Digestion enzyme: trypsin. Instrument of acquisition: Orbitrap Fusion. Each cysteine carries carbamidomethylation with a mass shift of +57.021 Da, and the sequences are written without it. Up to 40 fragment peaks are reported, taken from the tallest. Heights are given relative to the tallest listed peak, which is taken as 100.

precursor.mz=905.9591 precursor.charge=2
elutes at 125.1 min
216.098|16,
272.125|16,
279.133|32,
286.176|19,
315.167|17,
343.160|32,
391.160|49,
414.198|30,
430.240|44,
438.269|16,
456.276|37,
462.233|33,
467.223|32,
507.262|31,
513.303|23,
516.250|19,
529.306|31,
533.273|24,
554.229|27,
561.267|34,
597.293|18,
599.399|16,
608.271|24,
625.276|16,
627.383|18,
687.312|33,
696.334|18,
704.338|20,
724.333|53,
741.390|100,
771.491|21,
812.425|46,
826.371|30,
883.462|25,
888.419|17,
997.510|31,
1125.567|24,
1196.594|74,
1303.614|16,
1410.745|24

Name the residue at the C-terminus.
R = arginine.

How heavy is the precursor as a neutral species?
1809.904 Da, from (m/z − 1.00728) × 2.

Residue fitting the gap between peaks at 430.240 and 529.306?
Observed 99.066, residue mass 99.068, matched to valine (V).

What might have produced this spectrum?
NTNATIAQNAAPDVPASR [very strong]

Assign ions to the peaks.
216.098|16 [b2],
272.125|16 [none],
279.133|32 [none],
286.176|19 [int. ATI],
315.167|17 [none],
343.160|32 [none],
391.160|49 [none],
414.198|30 [none],
430.240|44 [y4],
438.269|16 [none],
456.276|37 [none],
462.233|33 [none],
467.223|32 [none],
507.262|31 [none],
513.303|23 [none],
516.250|19 [none],
529.306|31 [y5],
533.273|24 [none],
554.229|27 [none],
561.267|34 [none],
597.293|18 [b6-H2O],
599.399|16 [none],
608.271|24 [none],
625.276|16 [none],
627.383|18 [none],
687.312|33 [none],
696.334|18 [none],
704.338|20 [none],
724.333|53 [none],
741.390|100 [y7],
771.491|21 [none],
812.425|46 [y8],
826.371|30 [none],
883.462|25 [y9],
888.419|17 [none],
997.510|31 [y10],
1125.567|24 [y11],
1196.594|74 [y12],
1303.614|16 [none],
1410.745|24 [y14]